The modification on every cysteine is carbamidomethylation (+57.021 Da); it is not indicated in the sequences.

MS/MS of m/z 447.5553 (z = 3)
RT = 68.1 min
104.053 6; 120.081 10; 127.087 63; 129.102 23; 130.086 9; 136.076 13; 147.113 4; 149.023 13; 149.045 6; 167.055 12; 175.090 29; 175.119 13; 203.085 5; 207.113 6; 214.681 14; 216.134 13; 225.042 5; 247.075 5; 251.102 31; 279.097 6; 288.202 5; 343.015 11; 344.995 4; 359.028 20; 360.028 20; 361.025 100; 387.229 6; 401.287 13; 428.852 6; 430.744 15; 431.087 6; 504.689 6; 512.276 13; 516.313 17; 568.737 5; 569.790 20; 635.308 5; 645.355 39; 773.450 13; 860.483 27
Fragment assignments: 175.119 (y1 +R); 288.202 (y2 +L); 401.287 (y3 +I); 516.313 (y4 +D); 645.355 (y5 +E); 773.450 (y6 +K); 387.229 (y6 2+); 860.483 (y7 +S); 430.744 (y7 2+); 512.276 (y8 2+ +Y); 569.790 (y9 2+ +D); 635.308 (y10 2+ +M); 203.085 (b2 +AM); 175.090 (a2); 104.053 (immonium M); 136.076 (immonium Y)
Best candidate: AMDYSKEDILR
Match confidence: almost certain
Could also be: none
Mods: none; Molecular formula: C57H93N15O20S; Theoretical neutral mass: 1339.6442 Da; Precursor error: -0.1 ppm; Measured neutral mass: 1339.644 Da

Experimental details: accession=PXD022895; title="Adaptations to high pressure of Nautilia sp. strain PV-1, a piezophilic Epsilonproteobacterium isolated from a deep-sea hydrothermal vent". Sample species: Nautilia sp. PV-1. The study examines how hydrostatic pressure affects protein expression in a piezophilic, thermophilic, chemolithoautotrophic deep-sea vent bacterium. Cells were grown in a high-pressure continuous culture at high pressure (20 MPa) and low pressure, and in low-pressure batch culture, and compared by label-free spectral-counting proteomics with two biological and two technical replicates. Recorded for this sample: strain: PV-1; material: cells; genome: NZ_CP026530. Enzyme: trypsin. The data come from Q Exactive HF.